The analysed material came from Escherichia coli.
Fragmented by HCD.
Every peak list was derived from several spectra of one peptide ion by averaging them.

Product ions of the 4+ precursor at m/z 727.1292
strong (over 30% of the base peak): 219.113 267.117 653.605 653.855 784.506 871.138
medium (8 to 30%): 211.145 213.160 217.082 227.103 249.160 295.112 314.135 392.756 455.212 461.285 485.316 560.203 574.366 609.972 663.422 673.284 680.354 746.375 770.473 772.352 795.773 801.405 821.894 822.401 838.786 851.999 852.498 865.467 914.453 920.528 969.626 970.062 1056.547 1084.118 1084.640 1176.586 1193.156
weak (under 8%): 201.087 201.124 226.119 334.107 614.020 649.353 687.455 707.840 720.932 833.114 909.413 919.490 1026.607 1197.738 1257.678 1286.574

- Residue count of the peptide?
  The peptide has 25 residues.

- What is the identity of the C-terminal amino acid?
  Arginine, R.

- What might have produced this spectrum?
  YMPESMDIVHYVDKLDGKPLLTGKR
Confidence: confident, 99%
Other candidates: none in contention

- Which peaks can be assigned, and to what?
  461.29: y4, 574.37: y5, 687.46: y6, 784.51: y7, 392.76: y7 2+, 969.63: y9, 485.32: y9 2+, 1197.74: y11, 663.42: y12 2+, 720.93: y13 2+, 770.47: y14 2+, 852.00: y15 2+, 920.53: y16 2+, 614.02: y16 3+, 970.06: y17 2+, 1026.61: y18 2+, 1084.12: y19 2+, 1193.16: y21 2+, 795.77: y21 3+, 1257.68: y22 2+, 838.79: y22 3+, 871.14: y23 3+, 653.61: y23 4+, 295.11: b2, 267.12: a2, 211.15: internal PL, 213.16: internal IV, 217.08: internal ES, 227.10: internal PE, 314.14: internal PES, 334.11: internal SMD, 560.20: internal PESMD, 673.28: internal PESMDI, 653.86: y23 4+ M+1, 852.50: y15 2+ M+1